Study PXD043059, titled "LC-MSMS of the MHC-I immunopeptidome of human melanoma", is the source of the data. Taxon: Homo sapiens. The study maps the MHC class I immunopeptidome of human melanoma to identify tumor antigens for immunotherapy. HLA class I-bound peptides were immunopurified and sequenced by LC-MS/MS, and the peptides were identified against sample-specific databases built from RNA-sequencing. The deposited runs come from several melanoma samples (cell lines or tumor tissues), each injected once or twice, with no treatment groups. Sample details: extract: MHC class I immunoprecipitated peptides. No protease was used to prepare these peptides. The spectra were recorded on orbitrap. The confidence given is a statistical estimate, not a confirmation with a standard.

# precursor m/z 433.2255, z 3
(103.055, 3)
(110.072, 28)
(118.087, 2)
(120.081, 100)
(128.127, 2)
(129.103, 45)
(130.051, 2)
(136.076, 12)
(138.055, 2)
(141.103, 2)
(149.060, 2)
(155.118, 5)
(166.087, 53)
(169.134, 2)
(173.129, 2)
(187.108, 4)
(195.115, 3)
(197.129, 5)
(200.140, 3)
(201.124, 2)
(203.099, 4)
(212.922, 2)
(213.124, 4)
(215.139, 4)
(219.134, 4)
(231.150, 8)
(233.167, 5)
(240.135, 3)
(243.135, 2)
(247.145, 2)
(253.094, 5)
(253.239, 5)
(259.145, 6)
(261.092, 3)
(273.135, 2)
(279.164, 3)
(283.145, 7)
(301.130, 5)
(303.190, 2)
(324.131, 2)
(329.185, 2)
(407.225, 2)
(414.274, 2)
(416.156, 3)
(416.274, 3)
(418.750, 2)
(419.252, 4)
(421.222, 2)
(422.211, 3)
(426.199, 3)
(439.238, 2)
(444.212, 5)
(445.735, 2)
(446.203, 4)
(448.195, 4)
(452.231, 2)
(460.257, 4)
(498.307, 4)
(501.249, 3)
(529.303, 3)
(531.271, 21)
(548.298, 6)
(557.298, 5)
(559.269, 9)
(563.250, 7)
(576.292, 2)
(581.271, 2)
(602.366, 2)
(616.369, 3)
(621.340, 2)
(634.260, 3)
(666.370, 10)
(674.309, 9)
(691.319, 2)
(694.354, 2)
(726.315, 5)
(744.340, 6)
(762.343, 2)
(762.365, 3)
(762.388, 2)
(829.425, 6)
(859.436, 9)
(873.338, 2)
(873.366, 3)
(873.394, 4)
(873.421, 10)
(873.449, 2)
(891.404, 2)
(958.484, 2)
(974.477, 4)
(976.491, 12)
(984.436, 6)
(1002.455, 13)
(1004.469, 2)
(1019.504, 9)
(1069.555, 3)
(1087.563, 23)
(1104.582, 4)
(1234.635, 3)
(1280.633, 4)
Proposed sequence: KFYHDAKEIF (very strong)
Modified residues: none
Elemental formula: C63H88N14O16
Precursor mass error: +3.4 ppm
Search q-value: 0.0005
Protein: Spectrin beta chain, non-erythrocytic 1 (SPTBN1, Q01082)
Organism: Homo sapiens
Measured neutral mass: 1296.655 Da
Order not shown by the fragments: K1-Y3
Explained peaks: 120.081 [imm. F], 166.087 [y1], 110.072 [imm. H], 1002.455 [b8-NH3], 136.076 [imm. Y], 873.421 [b7-NH3], 674.309 [b5-NH3], 559.269 [b4-NH3], 1019.504 [b8], 859.436 [y7], 548.298 [a4], 744.340 [b6-H2O], 259.145 [b2-NH3], 444.212 [int. DAKE], 301.130 [int. YH], 253.094 [int. HD], 215.139 [int. EI-CO], 200.140 [int. AK], 762.365 [b6], 501.249 [b8-H2O(2+)], 422.211 [b3-NH3], 416.156 [int. YHD], 445.735 [b7(2+)], 329.185 [int. AKE], 452.231 [int. HDAK], 439.238 [b3], 273.135 [int. YH-CO], 324.131 [int. HDA], 576.292 [b4], 691.319 [b5], 421.222 [b3-H2O], 243.135 [int. EI], 1004.469 [y8-H2O]